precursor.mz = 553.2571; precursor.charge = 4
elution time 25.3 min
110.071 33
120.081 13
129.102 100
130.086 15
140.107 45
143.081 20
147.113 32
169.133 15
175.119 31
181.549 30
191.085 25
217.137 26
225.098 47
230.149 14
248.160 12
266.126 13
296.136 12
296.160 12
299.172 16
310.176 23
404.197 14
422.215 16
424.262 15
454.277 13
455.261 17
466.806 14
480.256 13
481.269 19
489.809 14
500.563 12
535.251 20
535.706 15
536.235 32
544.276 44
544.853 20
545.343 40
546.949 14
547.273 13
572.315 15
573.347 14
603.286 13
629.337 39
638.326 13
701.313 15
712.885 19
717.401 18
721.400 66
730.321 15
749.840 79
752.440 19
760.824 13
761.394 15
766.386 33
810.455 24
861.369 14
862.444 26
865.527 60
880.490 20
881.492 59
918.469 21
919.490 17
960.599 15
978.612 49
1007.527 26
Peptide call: TKPAGPC(cam)PGC(cam)EHSQESAQLR
Conf.: 90%
Molecular formula: C89H144N30O32S2
Calculated monoisotopic mass: 2209.0004 Da
Precursor error: -0.5 ppm
Protein match: Kinesin-like protein KIFC3 (KIFC3, Q9BVG8)
Location: 162-181
Organism: Homo sapiens
Precursor neutral mass: 2208.999 Da
Order not shown by the fragments: T1-K2, P3-G5, P6-C7, G9-H12, S13-L19
Annotation: 749.840 [y13²⁺], 110.071 [imm H], 175.119 [y1], 310.176 [b3-NH3], 918.469 [y8], 455.261 [b5], 701.313 [y12²⁺], 230.149 [b2]

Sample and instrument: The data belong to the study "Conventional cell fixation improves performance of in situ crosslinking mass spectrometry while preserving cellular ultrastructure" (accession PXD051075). Species listed for the study: Escherichia coli and Homo sapiens. Experimental condition: strain: A549; material: cells; treatment: no fixation; dose: 1 mM labeling reagent; time: 30 min labeling; medium: Ham's F-12K with 10% FBS. The proteins had been digested by trypsin. The spectra come from Orbitrap Eclipse, and fragmentation was by HCD.